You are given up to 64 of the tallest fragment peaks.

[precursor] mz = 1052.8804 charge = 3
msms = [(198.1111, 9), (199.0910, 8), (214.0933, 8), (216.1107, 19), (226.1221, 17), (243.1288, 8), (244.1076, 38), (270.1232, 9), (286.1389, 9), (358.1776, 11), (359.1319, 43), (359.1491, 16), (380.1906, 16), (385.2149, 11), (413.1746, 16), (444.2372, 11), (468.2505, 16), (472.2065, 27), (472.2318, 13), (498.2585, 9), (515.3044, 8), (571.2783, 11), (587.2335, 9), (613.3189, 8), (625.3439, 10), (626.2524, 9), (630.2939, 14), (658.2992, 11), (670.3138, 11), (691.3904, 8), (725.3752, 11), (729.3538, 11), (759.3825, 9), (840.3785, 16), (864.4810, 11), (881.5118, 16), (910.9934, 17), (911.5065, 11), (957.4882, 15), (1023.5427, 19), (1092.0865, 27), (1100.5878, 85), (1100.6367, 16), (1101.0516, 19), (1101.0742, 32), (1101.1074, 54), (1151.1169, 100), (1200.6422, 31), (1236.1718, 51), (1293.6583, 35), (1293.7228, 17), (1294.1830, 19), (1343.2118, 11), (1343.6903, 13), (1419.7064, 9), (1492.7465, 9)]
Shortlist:
1. GWDLVDAVTPGPQPTLEQLEEGGPRPLER	fairly high
Modified residues: none
Calculated monoisotopic mass: 3155.5887 Da
Error: +9.7 ppm
Share of listed intensity explained: 54%
Cleavages seen: 11 of 28
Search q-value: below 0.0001
From protein: Inverted formin-2 (INF2, Q27J81)
Precursor neutral mass: 3155.619 Da
Residues the ladder does not order: G1-W2, P10-G11, P12-Q13, P14-E21, G22-R29
Labelled peaks:
m/z 216.1107: a(2)
m/z 226.1221: int(PQ)
m/z 244.1076: b(2)
m/z 359.1319: b(3)
m/z 385.2149: int(VDAV)
m/z 472.2318: b(4)
m/z 571.2783: b(5)
m/z 864.4810: y(8)-NH3
m/z 881.5118: y(8)
m/z 910.9934: y(16)(2+)
m/z 957.4882: b(9)
m/z 1023.5427: y(18)(2+)
m/z 1092.0865: y(20)-NH3(2+)
m/z 1100.5878: y(20)(2+)
m/z 1151.1169: y(21)(2+)
m/z 1200.6422: y(22)(2+)
m/z 1236.1718: y(23)(2+)
m/z 1293.6583: y(24)(2+)
m/z 1343.2118: y(25)(2+)
m/z 1492.7465: y(13)-NH3

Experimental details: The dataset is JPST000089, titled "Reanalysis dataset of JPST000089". The biological material was derived from Homo sapiens. Sample details: strain: TIG-120; material: dermal fibroblast cells. The protease used was trypsin. Spectrometer: TripleTOF 5600.